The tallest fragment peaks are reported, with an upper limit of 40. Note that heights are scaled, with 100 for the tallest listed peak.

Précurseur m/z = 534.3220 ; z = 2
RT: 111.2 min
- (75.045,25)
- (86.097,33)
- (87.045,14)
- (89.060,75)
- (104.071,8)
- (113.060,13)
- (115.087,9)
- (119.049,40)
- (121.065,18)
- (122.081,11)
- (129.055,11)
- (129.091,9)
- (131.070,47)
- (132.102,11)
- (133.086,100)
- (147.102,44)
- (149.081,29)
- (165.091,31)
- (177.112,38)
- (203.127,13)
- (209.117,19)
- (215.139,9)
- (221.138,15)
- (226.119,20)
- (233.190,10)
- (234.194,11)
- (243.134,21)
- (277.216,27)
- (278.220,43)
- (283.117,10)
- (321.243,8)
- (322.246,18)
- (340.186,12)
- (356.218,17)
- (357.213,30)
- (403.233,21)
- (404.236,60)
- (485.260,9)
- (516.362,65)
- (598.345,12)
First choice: LEILEIPQL
Estimated probability: 0.90
Chemical formula: C50H86N10O15
Calculated mass: 1066.6274 Da
Error: +1.9 ppm
Intensity explained: 14%
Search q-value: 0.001
Source protein: Conserved oligomeric Golgi complex subunit 8 (COG8, Q96MW5)
Protein positions: 153-161
Order not fixed by the main ion series: L1-E2, L4-E5, P7-Q8
Assignments: 86.097 = L/I immonium; 132.102 = y1; 215.139 = a2; 243.134 = b2; 340.186 = y3-NH3; 356.218 = b3; 357.213 = y3; 598.345 = b5

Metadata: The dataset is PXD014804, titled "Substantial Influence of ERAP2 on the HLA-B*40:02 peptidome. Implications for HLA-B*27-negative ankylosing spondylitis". Origin (species): Homo sapiens. Sample details: strain: HMy2.C1R transfected with HLA-B*40:02; material: B lymphoblastoid cells; extract: HLA class I-bound peptides (W6/32 immunoaffinity, acid elution). No protease was used to prepare these peptides. Run on Q Exactive, fragmented with HCD.